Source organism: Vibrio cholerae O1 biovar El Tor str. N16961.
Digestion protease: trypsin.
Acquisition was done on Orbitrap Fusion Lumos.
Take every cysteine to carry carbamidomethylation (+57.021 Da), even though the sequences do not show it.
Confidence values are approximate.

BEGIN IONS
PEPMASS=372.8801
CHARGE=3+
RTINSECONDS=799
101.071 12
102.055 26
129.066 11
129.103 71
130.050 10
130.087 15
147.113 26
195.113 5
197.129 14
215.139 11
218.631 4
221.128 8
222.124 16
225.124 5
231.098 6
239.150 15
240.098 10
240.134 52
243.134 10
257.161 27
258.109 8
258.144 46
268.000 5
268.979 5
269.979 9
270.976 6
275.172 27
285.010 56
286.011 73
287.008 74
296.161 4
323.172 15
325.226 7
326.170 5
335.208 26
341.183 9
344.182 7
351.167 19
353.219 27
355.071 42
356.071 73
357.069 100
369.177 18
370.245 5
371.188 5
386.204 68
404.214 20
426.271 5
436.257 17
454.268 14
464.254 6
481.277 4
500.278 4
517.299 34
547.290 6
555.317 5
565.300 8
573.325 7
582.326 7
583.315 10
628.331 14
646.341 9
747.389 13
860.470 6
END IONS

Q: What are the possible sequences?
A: QKLTELEQK [99%]

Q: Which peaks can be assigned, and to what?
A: 129.103 [y1-H2O]; 386.204 [y3-H2O]; 240.134 [b2-NH3]; 258.144 [y2-NH3]; 517.299 [y4]; 257.161 [b2]; 353.219 [b3-NH3]; 275.172 [y2]; 102.055 [immonium E]; 147.113 [y1]; 404.214 [y3]; 130.087 [y1-NH3]; 239.150 [b2-H2O]; 454.268 [b4-NH3]; 628.331 [y5-H2O]; 747.389 [y6]; 101.071 [a1]; 583.315 [b5-NH3]; 646.341 [y5]; 582.326 [b5-H2O]; 344.182 [int(LTE)]; 860.470 [y7]; 326.170 [int(LTE-H2O)]; 370.245 [b3]

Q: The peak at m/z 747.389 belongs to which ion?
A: m/z 747.389, ion y6, the last 6 residues (TELEQK), charge 1+.